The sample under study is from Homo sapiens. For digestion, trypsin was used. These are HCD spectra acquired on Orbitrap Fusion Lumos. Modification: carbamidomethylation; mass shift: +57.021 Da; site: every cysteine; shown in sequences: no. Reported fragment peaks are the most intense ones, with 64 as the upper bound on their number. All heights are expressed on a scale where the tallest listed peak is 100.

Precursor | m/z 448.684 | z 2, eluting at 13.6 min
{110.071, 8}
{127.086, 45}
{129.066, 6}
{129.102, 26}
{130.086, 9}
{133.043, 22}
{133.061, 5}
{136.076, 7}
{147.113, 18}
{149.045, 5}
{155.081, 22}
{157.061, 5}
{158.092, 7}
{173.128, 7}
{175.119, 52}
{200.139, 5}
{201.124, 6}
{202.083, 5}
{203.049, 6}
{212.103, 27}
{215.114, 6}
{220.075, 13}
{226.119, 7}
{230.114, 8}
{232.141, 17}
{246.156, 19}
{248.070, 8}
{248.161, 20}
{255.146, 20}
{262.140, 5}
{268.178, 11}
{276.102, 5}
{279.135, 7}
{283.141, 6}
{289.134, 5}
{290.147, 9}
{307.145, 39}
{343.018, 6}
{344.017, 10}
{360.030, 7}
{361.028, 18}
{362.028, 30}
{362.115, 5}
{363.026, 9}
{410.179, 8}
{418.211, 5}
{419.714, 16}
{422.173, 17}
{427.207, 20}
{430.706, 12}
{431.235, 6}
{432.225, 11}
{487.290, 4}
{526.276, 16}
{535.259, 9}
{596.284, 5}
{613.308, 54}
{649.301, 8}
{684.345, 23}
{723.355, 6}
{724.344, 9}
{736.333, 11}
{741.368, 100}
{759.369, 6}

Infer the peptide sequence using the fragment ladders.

Precursor m/z = 448.684, charge = 2+, neutral mass = 895.353 Da.

The y series goes from the C-terminus, and its starting value is water plus a proton (19.018):
y1 147.113: +128.095 = K
y2 307.145: +160.032 = C(+57.02)
y3 422.173: +115.028 = D
y4 535.259: +113.086 = L/I
y5 649.301: +114.042 = N
y6 736.333: +87.032 = S
Taking the last y ion from MH+ leaves 160.03 = C(+57.02)

Series: b; read from: N-terminus; start: a proton (1.007):
b2 248.070: +247.063 = a gap that fits C(+57.02) + S (order open)
b3 362.115: +114.045 = N

The peptide matched here is CSNIDCK; its mass is calculated as 895.353 Da. The mass differences alone cannot distinguish L from I.

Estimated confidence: secure
Peak annotations: 129.102 [y1-H2O] | 130.086 [y1-NH3] | 133.043 [a1] | 147.113 [y1] | 220.075 [a2] | 248.070 [b2] | 289.134 [y2-H2O] | 307.145 [y2] | 362.115 [b3] | 422.173 [y3] | 535.259 [y4] | 649.301 [y5] | 736.333 [y6]
Probable co-eluting peptide: GPGASVHDR, 2+, precursor 448.22. Ions: 155.081 [b2] | 175.119 [y1] | 212.103 [b3] | 283.141 [b4] | 290.147 [y2] | 427.207 [y3] | 526.276 [y4] | 613.308 [y5] | 684.345 [y6] | 741.368 [y7]